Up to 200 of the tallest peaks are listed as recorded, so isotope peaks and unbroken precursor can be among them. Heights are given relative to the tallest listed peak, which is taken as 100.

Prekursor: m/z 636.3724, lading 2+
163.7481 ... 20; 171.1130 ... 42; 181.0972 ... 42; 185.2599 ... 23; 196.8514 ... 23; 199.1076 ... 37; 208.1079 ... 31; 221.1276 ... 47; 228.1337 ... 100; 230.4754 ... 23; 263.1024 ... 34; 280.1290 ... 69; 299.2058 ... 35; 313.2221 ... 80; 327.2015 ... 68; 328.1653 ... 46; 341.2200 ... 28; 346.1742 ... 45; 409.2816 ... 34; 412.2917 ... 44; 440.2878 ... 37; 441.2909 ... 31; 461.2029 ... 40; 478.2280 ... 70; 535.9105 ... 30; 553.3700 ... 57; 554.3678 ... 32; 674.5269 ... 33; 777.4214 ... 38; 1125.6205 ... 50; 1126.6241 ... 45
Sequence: LGGLVILQPTFN - 0.99
PTMs: none
Protein match: Importin subunit beta-3 (MMYC01_207965, A0A175VUR9)
Taxon: Madurella mycetomatis
Specificity: one end was not made by the enzyme
Order not shown by the fragments: L1-G2, L7-Q8, P9-T10, F11-N12
Assignments: {"228.1337": "b3", "313.2221": "a4", "478.2280": "y4", "280.1290": "y2", "327.2015": "GGLV internal", "553.3700": "b6", "328.1653": "PTF-18 internal", "346.1742": "PTF internal", "412.2917": "a5", "171.1130": "b2", "461.2029": "y4-17", "440.2878": "b5", "263.1024": "y2-17", "341.2200": "b4"}

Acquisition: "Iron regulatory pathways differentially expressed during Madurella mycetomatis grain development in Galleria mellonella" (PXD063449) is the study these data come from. Sample source (organism): Madurella mycetomatis. Conditions of this sample: strain: MM55; material: mycelia; treatment: iron limitation; time: 7 days; medium: iron-deplete yeast nitrogen base with glucose and glutamine, pH 6.5; extract: SDS lysate, FASP tryptic digest. Enzyme: trypsin. Acquisition details: instrument Q Exactive, fragmentation HCD.